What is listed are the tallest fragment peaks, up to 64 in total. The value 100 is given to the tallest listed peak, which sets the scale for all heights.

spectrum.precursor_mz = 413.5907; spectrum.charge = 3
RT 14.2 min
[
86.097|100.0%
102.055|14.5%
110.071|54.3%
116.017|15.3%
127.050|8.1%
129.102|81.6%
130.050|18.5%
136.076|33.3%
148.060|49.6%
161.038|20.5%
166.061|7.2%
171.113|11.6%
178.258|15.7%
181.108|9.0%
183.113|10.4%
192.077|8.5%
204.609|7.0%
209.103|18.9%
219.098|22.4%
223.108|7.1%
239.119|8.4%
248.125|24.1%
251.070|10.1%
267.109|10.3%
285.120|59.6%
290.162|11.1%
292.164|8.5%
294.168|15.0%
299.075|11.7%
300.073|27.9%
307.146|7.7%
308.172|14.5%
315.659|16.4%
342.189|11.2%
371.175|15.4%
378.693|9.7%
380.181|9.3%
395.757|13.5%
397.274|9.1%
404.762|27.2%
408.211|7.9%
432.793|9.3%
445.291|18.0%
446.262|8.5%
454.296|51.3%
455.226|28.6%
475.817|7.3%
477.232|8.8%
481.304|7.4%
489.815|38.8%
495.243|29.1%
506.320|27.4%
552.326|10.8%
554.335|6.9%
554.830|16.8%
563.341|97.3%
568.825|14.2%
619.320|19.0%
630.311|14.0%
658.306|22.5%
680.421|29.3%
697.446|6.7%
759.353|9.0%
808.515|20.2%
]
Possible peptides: {"INARPIKKVAE": 0.99}
Mods: none
Matched intensity: 29%
Order taken from the database: A3-P5, I6-K7, K8-V9
Assigned peaks: 86.097 [immonium L/I], 102.055 [immonium E], 130.050 [y1-H2O], 148.060 [y1], 219.098 [y2], 342.189 [int. NAR], 446.262 [y4], 506.320 [y9^2+], 552.326 [b5], 554.335 [y10-H2O^2+], 554.830 [y10-NH3^2+], 563.341 [y10^2+]

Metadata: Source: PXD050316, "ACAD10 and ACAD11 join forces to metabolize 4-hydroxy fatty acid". Sample species: Homo sapiens. HA/SBP-tagged ACAD10 affinity-purified from HepG2 lysate with anti-HA or streptavidin beads; S-Trap digestion with trypsin/LysC; nano-LC reversed-phase C18 gradient; Orbitrap Fusion Lumos DDA with HCD, Orbitrap MS1/MS2; Proteome Discoverer Sequest search. The instrument was Orbitrap Fusion Lumos, and the fragmentation method was HCD.